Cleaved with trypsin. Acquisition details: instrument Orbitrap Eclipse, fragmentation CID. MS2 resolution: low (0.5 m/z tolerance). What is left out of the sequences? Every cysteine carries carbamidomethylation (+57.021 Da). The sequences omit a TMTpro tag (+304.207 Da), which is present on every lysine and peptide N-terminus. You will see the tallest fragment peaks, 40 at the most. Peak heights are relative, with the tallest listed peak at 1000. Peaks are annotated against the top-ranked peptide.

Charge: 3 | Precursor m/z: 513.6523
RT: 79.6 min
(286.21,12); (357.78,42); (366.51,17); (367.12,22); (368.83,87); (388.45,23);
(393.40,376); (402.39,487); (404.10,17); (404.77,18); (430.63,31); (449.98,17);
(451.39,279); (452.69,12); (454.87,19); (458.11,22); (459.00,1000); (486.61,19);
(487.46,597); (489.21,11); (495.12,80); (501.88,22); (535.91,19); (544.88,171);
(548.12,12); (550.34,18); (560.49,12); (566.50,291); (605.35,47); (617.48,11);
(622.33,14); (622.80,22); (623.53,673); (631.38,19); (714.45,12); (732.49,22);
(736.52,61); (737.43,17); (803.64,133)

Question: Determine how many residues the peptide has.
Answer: The peptide is 10 residues long.

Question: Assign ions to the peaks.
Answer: 451.39 (y1+), 566.50 (y2+), 623.53 (y3+), 736.52 (y4+), 368.83 (y4++), 732.49 (b5+), 367.12 (b5++), 803.64 (b6+), 402.39 (b6++), 459.00 (b7++), 487.46 (b8++), 544.88 (b9++), 605.35 (y3-H2O+), 357.78 (b5-H2O++), 393.40 (b6-H2O++), 737.43 (y4+ isotope)

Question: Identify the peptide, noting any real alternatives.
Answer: {"AALATALGDK": 0.99}

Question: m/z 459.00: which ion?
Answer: The peak at m/z 459.00 is b7++: the first 7 residues (AALATAL), charge 2+.

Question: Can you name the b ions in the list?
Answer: b5, b6, b7, b8 and b9.